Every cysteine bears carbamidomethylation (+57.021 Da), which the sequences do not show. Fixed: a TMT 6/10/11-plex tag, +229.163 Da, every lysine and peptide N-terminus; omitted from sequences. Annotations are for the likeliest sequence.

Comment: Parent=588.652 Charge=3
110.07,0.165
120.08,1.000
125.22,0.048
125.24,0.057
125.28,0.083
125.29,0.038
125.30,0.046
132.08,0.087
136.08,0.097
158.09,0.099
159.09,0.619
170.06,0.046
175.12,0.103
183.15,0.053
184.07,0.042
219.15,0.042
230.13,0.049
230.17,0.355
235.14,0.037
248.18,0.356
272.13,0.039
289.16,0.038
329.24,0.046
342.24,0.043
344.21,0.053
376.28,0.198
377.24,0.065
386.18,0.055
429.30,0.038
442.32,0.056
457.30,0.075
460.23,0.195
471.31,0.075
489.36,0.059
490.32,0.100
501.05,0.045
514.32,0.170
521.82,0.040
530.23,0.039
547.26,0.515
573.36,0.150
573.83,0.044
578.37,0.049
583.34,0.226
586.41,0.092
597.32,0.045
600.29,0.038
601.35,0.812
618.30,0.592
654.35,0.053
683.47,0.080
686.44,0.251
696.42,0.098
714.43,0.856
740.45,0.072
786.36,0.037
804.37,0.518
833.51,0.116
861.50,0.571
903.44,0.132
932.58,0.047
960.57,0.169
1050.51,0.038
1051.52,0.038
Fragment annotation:
175.12	y1
289.16	y3
460.23	y5
547.26	y6
618.30	y7
804.37	y8
903.44	y9
1050.51	y10
344.21	b2
457.30	b3
514.32	b4
601.35	b5
714.43	b6
861.50	b7
960.57	b8
158.09	y1-NH3
272.13	y3-NH3
386.18	y4-NH3
530.23	y6-NH3
600.29	y7-H2O
786.36	y8-H2O
583.34	b5-H2O
696.42	b6-H2O
429.30	a3
573.36	a5
686.44	a6
833.51	a7
932.58	a8
120.08	immonium F
159.09	immonium W
230.17	cleaved tag
1051.52	y10 13C
Best hit: GGLGSIFVWASGNGGR 99%
Mods: only the fixed ones
Chemical formula: C76[13C]4H123N22[15N]O22
Matched intensity: 77%
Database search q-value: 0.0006
Protein match: Furin (paired basic amino acid cleaving enzyme) a (furina, A0A8C5AR49)
Location: 295-310
Species: Gadus morhua
Observed mass: 1762.934 Da

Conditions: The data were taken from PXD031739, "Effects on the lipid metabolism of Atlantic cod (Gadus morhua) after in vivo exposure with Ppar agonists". Source species: Gadus morhua. Liver lysed in urea, trypsin digested, TMT 10-plex labelled, high-pH reversed-phase fractionated into 8 fractions, 2-hour nano-LC gradient, Q Exactive HF. Sample conditions: material: liver. Digestion: trypsin. The spectra were recorded with HCD fragmentation.